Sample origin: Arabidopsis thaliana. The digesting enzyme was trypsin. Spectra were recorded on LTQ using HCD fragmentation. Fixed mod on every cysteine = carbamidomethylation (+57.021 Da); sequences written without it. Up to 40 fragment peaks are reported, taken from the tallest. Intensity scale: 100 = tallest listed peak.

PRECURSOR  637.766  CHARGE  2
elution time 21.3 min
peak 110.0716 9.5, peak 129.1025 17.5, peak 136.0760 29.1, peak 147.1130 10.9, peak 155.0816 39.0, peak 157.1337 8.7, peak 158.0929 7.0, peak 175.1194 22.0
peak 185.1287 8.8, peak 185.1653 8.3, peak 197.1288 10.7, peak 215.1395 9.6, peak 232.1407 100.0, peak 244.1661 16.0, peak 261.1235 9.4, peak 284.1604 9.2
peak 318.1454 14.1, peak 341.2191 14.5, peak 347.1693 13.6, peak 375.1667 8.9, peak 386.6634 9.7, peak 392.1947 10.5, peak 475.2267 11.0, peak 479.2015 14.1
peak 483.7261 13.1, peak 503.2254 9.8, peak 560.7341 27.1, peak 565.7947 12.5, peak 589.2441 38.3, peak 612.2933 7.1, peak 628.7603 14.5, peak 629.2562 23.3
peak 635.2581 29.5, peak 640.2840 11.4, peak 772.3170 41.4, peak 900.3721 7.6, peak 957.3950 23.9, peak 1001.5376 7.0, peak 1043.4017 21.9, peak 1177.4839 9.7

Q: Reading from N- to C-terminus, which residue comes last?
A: Arginine, symbol R.

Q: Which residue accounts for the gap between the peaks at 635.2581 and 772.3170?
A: The gap comes to 137.0589. The residue that fits is histidine (H), residue mass 137.0589.

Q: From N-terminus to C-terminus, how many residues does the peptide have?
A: 11 residues.

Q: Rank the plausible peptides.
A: {"PGYGQHCQDGR": "strong"}

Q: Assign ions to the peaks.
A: {"y2": 232.1407, "y6": 772.3170, "b2": 155.0816, "y10^2": 589.2441, "y5": 635.2581, "imm Y": 136.0760, "y9^2": 560.7341, "y8": 957.3950, "precursor-NH3^2": 629.2562, "y1": 175.1194, "b9": 1043.4017, "precursor-H2O^2": 628.7603, "y8^2": 479.2015, "b3": 318.1454, "y3": 347.1693, "b6": 640.2840, "y4": 475.2267, "b5": 503.2254, "y6^2": 386.6634, "y10": 1177.4839, "imm H": 110.0716, "b4": 375.1667, "y7": 900.3721, "a6": 612.2933, "y1-NH3": 158.0929}

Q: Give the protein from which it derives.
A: Beta-D-glucopyranosyl abscisate beta-glucosidase (BGLU18, Q9SE50), residues 231 to 241 (other genes whose proteins hold it: 2).

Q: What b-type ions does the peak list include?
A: b2, b3, b4, b5, b6 and b9.

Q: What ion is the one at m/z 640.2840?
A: The peak at m/z 640.2840 comes from b6, that is, the first 6 residues (PGYGQH), charge 1+.

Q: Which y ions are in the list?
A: y1, y2, y3, y4, y5, y6, y7, y8, y9 and y10.